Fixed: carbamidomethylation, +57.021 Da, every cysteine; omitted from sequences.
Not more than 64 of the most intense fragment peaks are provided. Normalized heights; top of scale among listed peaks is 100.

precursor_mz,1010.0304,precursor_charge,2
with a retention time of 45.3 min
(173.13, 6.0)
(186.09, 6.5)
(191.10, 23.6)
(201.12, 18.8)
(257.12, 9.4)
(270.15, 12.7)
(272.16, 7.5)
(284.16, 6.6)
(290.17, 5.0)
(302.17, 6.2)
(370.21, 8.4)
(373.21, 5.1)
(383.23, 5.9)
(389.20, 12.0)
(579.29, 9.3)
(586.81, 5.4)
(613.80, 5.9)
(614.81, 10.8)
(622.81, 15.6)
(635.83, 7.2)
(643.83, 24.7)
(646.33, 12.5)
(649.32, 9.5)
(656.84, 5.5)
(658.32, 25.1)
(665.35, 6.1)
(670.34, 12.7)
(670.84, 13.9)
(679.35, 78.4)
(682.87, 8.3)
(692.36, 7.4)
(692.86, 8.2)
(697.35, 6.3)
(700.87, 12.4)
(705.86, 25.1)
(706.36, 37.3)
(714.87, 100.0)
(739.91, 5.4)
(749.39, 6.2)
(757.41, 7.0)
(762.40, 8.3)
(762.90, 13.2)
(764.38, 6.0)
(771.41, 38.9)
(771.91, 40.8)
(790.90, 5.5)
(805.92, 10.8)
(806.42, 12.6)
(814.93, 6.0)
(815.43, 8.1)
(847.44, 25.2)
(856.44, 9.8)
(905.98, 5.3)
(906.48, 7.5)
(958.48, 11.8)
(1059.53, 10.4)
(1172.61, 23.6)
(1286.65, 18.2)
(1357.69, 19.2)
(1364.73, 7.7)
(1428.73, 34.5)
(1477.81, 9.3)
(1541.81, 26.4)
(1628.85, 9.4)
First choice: LSAAM(ox)RPSQTLNAALSTVTA
Chance of being right: 0.99
Mods: oxidation on M5; Calculated monoisotopic mass: 2018.0466 Da; Share of listed intensity explained: 78%; Bonds covered: 13 of 19; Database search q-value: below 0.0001; From protein: Isocitrate dehydrogenase [NADP] (icd2, Q0JZW1); Protein positions: 726-745; Species: Cupriavidus necator
What each peak is: {"191.10": "y2", "290.17": "y3", "201.12": "b2", "272.16": "b3", "646.33": "b6", "958.48": "b9", "1059.53": "b10", "1172.61": "b11", "586.81": "b11++", "1286.65": "b12", "643.83": "b12++", "1357.69": "b13", "679.35": "b13++", "1428.73": "b14", "714.87": "b14++", "1541.81": "b15", "771.41": "b15++", "1628.85": "b16", "814.93": "b16++", "373.21": "y4-H2O", "670.34": "b13-H2O++", "670.84": "b13-NH3++", "1364.73": "b14-CH4SO", "705.86": "b14-H2O++", "706.36": "b14-NH3++", "1477.81": "b15-CH4SO", "762.40": "b15-H2O++", "762.90": "b15-NH3++", "805.92": "b16-H2O++", "856.44": "b17-H2O++", "905.98": "b18-H2O++", "906.48": "b18-NH3++", "173.13": "a2", "186.09": "int NA", "257.12": "int NAA", "284.16": "int LST-H2O", "302.17": "int LST", "370.21": "int LNAA", "389.20": "int STVT", "771.91": "b15++ isotope", "806.42": "b16-H2O++ isotope", "815.43": "b16++ isotope"}

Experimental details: Species: Cupriavidus necator H16. Conditions of this sample: strain: H16 (DSM 428); genome: GCA_000009285.2; material: whole cells; setting: chemostat steady state; medium: minimal medium, ammonium limitation (fructose carbon source); dilution rate: 0.25 per hour. Enzyme used for proteolysis: trypsin. Which instrument and fragmentation? Q Exactive HF and HCD.